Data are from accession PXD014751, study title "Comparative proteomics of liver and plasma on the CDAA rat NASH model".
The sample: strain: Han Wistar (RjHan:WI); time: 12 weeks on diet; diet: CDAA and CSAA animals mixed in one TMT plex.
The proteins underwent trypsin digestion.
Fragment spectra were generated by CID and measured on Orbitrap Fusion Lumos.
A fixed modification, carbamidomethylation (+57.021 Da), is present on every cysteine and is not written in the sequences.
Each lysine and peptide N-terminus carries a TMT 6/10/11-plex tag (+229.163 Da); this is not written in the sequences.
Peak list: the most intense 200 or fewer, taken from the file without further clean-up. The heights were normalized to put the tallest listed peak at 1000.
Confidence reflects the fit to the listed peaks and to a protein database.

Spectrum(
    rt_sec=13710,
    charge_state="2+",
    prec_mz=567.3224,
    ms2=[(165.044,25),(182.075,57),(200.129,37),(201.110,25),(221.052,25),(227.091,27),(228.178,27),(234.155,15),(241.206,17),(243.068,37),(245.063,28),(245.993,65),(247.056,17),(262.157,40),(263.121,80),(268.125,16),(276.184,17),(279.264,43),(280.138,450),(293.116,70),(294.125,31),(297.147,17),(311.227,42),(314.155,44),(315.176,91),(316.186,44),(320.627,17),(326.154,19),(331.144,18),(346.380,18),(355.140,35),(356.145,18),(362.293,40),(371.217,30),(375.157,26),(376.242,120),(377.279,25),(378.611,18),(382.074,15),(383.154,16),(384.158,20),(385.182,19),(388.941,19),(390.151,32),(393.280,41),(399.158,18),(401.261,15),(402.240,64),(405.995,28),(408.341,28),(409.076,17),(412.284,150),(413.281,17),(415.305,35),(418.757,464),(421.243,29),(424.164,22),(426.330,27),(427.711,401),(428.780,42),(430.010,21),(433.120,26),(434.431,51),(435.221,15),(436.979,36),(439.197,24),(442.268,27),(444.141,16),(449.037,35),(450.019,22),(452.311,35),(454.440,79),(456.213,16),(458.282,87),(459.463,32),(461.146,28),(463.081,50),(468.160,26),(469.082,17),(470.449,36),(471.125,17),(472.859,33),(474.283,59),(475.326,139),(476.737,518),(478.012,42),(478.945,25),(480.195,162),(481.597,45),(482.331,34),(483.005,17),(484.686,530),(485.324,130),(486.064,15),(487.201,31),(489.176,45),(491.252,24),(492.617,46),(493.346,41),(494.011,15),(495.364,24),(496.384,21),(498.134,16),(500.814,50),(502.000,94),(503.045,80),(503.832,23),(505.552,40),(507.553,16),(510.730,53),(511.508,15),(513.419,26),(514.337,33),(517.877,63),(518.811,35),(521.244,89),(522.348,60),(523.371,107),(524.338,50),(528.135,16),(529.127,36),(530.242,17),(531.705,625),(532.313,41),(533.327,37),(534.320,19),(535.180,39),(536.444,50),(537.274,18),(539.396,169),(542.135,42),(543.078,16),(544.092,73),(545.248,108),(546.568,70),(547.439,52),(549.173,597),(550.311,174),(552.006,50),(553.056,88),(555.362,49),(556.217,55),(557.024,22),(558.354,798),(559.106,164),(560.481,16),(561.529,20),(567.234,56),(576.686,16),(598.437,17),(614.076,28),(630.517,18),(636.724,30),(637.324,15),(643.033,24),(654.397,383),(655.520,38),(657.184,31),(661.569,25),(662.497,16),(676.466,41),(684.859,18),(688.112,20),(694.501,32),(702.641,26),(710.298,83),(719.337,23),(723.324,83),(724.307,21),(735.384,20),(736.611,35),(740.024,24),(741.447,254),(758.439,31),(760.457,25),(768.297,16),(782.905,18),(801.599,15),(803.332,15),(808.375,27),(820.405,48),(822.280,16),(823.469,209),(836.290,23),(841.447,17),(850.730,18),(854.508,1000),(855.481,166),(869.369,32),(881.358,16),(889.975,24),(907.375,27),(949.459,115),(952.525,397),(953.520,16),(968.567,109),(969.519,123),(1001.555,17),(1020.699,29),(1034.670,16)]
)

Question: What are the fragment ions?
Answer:
280.138 y2
458.282 b2
654.397 b4
741.447 b5
854.508 b6
968.567 b7

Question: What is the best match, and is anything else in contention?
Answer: DLPVSINF
Certainty: high

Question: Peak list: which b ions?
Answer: b2, b4, b5, b6 and b7.